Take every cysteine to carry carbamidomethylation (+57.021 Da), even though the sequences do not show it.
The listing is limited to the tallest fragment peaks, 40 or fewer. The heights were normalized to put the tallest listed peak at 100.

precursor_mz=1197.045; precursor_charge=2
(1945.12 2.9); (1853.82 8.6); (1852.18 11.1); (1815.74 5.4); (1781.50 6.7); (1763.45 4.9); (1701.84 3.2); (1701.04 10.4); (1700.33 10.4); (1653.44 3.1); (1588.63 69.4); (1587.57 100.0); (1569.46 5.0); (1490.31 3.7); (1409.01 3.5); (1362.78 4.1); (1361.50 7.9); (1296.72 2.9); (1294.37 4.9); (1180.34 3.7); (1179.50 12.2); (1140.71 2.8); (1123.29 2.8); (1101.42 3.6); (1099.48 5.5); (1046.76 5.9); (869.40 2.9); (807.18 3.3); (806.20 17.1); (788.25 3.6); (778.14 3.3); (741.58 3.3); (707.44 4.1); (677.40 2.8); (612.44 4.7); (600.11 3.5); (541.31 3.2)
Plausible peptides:
1. MAVFEDLPEFDDDQEAPIPSK - confident, 99%
PTMs: none
Molecular formula: C106H157N23O38S
Residues whose order the peaks leave open: M1-E5, P8-E9, Q14-E15, P17-K21
Ions assigned: y14 (1587.57) | y14 13C (1588.63) | b7 (806.20) | b10 (1179.50) | y15 (1701.04) | y12 (1361.50) | b15 (1781.50) | y10 (1099.48) | y16 (1815.74) | y14-H2O (1569.46) | b11 (1294.37) | b15-H2O (1763.45) | y6 (612.44) | b10 13C (1180.34) | b7-H2O (788.25) | a7 (778.14) | b7 13C (807.18) | y5 (541.31) | y15 13C (1701.84) | y8 (869.40)

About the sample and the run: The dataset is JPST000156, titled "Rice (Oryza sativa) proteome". Sample: Oryza sativa. Recorded for this sample: material: undifferentiated cultured cells; extract: tryptic digest. The enzyme used for digestion was trypsin. For these measurements the instrument was LTQ Orbitrap. Expect fragment mass errors of up to 0.5 m/z.